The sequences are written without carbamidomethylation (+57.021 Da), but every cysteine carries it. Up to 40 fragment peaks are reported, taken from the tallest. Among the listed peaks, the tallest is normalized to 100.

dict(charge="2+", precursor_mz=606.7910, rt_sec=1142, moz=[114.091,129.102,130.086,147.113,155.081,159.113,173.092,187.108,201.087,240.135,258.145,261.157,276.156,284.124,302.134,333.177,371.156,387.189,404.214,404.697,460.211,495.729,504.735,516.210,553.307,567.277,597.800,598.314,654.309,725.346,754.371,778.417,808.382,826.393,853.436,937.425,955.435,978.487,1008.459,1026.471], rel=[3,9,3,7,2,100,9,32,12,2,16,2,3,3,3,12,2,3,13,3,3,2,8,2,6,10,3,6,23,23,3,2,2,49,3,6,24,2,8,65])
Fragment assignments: {"y1": 147.113, "y2": 276.156, "y3": 333.177, "y4": 404.214, "y5": 567.277, "y6": 654.309, "y7": 725.346, "y8": 826.393, "y9": 955.435, "y10": 1026.471, "b2": 187.108, "b3": 258.145, "b4": 387.189, "b10": 937.425, "y1-18": 129.102, "y1-17": 130.086, "y8-18": 808.382, "y8-18^2": 404.697, "y10-18": 1008.459, "y10-18^2": 504.735, "b3-18": 240.135, "a2": 159.113, "int TA-18": 155.081, "int TA": 173.092, "int AE": 201.087, "int AET-18": 284.124, "int AET": 302.134}
Top hit: SVAETASYAGEK
Assignment confidence: 0.99
Chemical formula: C51H81N13O21
Intensity explained: 92%
From protein: Mechanosensitive ion channel MscS domain-containing protein (KIW84_045320, A0A9D4XK46)
Residues: 157-168

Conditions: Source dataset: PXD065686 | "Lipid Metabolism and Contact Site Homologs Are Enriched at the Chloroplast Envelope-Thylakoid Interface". The sample was taken from Lathyrus oleraceus. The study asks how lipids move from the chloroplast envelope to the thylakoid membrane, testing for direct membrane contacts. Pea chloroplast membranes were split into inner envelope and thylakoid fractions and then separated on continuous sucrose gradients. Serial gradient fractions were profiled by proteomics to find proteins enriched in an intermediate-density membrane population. Proteins were cut into peptides with trypsin. Run on Orbitrap Eclipse.